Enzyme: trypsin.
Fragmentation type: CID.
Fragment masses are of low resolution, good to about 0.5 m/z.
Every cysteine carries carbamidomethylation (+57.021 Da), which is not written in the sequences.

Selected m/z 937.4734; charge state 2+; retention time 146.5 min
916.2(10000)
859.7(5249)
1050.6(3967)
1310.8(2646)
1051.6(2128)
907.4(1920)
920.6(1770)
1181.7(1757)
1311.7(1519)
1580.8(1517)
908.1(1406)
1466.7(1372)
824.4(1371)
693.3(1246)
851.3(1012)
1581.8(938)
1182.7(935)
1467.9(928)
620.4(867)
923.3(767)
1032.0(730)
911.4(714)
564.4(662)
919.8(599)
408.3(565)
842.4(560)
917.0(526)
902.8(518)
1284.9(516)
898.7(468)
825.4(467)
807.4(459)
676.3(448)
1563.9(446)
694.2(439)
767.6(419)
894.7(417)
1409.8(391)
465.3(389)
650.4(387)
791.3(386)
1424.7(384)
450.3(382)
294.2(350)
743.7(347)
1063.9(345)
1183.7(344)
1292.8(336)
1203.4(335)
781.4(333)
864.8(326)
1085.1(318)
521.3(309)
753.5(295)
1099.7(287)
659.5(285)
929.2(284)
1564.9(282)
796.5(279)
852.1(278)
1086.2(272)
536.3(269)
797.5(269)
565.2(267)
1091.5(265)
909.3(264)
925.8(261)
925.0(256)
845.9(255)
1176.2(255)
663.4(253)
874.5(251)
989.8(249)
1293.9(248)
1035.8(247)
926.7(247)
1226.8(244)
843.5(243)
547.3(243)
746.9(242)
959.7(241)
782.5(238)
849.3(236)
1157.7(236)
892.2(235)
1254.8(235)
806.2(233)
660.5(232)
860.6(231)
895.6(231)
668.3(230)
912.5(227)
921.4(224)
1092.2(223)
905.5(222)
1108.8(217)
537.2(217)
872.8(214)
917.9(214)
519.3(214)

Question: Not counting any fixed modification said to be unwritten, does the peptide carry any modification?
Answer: Yes, record carbamylation on the N-terminus.

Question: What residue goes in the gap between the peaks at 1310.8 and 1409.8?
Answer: Taking the difference yields 99.0, in agreement with valine (V), residue mass 99.1.

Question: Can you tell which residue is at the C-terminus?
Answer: K = lysine.

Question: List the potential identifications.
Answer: {"[+43.0058]-LHNGVEMPWFGLGVFK": "85%"}

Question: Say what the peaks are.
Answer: {"408.3": "b3", "450.3": "y4", "465.3": "b4", "536.3": "a5", "547.3": "b5-NH3", "564.4": "b5", "620.4": "y6", "676.3": "b6-NH3", "693.3": "b6", "694.2": "b6 13C", "767.6": "y7", "796.5": "a7", "807.4": "b7-NH3", "824.4": "b7", "825.4": "b7 13C", "859.7": "y15++", "1050.6": "y9", "1051.6": "y9 13C", "1181.7": "y10", "1182.7": "y10 13C", "1292.8": "y11-H2O", "1293.9": "y11-H2O 13C", "1310.8": "y11", "1311.7": "b11", "1409.8": "y12", "1424.7": "b12", "1466.7": "y13", "1467.9": "y13 13C", "1580.8": "y14 or b14"}

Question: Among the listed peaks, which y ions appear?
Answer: y4, y6, y7, y9, y10, y11, y12, y13 and y15.

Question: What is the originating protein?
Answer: Glyoxal reductase (yvgN, O32210), residues 11 to 26.

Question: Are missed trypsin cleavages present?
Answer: There are none.

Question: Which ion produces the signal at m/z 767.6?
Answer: mz=767.6; ion=y7; description=the last 7 residues (FGLGVFK), charge 1+